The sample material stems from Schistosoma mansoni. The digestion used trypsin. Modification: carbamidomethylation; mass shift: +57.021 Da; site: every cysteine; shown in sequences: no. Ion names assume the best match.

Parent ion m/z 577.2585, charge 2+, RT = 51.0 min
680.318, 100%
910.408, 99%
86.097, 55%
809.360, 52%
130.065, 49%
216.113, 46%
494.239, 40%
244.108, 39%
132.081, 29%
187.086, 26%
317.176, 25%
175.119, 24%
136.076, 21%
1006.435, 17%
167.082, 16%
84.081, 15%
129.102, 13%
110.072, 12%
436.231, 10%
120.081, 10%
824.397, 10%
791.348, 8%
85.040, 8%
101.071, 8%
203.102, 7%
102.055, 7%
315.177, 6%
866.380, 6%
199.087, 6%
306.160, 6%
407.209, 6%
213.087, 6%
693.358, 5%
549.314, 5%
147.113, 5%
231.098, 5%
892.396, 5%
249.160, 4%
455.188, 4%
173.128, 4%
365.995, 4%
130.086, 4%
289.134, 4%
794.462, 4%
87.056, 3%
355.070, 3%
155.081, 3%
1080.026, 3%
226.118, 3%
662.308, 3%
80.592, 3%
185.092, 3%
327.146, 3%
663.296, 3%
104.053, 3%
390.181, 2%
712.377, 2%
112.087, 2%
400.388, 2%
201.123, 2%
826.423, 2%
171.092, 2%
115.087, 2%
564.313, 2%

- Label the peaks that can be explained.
  y1+ = 175.119 | y2+ = 306.160 | y3+ = 407.209 | y4+ = 494.239 | y5+ = 680.318 | y6+ = 809.360 | y7+ = 910.408 | b2+ = 244.108 | y2-NH3+ = 289.134 | y3-NH3+ = 390.181 | y5-H2O+ = 662.308 | y5-NH3+ = 663.296 | y6-H2O+ = 791.348 | y7-H2O+ = 892.396 | b3-H2O+ = 327.146 | a2+ = 216.113 | int. TE-CO = 203.102 | int. TE-H2O = 213.087 | int. TE = 231.098 | immonium E = 102.055 | immonium M = 104.053 | immonium R-NH3 = 112.087

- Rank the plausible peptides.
  - GWTEWSTMR - confident, 99%
Looks chimeric with: KKDSEGVGPQIDPENYIFNR (4+), giving y3+ = 436.231 | y4+ = 549.314 | y5+ = 712.377 | y6+ = 826.423